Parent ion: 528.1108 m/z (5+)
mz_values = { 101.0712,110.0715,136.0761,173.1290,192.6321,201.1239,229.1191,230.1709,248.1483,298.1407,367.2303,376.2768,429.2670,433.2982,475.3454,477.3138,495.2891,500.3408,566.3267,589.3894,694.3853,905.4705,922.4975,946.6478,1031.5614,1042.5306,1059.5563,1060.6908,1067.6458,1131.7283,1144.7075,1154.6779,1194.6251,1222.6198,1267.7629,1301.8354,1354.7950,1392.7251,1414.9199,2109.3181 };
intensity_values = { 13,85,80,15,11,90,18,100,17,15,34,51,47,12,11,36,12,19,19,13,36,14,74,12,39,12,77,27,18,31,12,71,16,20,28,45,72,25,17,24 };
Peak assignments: y1 +K[+229.1629] at 376.28 | y2 +V at 475.35 | y3 +N at 589.39 | y4 +K[+229.1629] at 946.65 | y5 +N at 1060.69 | y6 +A at 1131.73 | y8 +GL at 1301.84 | y9 +L at 1414.92 | b1 +[+229.1629]-H at 367.23 | b2 +Q at 495.29 | b2²⁺ at 248.15 | b3 +A at 566.33 | b4 +Q at 694.39 | b6 +ID at 922.50 | b7 +H at 1059.56 | b8 +Y at 1222.62 | b10 +LG at 1392.73 | b6-NH3 at 905.47 | b7-NH3 at 1042.53 | a7 at 1031.56 | a8 at 1194.63 | internal ID-CO at 201.12 | internal ID at 229.12 | immonium Q at 101.07 | immonium H at 110.07 | immonium Y at 136.08 | tag ion at 230.17
Candidate: [+229.1629]-HQAQIDHYLGLANK[+229.1629]NVK[+229.1629], 0.99
Modified residues: a TMT 6/10/11-plex tag on the N-terminus, a TMT 6/10/11-plex tag on K14 and a TMT 6/10/11-plex tag on K17
Precursor mass error: +0.4 ppm
Matched intensity: 72%
Protein match: Reticulon-4 (RTN4, Q9NQC3)
Protein positions: 1158-1174
Organism: Homo sapiens
Precursor neutral mass: 2635.518 Da
Order not fixed by the main ion series: I5-D6

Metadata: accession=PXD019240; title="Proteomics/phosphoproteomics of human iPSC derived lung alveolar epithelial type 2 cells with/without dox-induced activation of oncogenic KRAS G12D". Source species: Homo sapiens. Sample details: strain: iPSC line with NKX2-1 GFP and SFTPC tdTomato reporters; material: iPSC-derived alveolar epithelial type 2 cells; genotype: doxycycline-inducible KRAS G12D in AAVS1; extract: whole proteome; tmt mix: doxycycline vs vehicle. The digestion used trypsin. These spectra were measured on Q Exactive HF-X. The peak lists were processed by MaxQuant, which moves fragments of known charge to their 1+ m/z.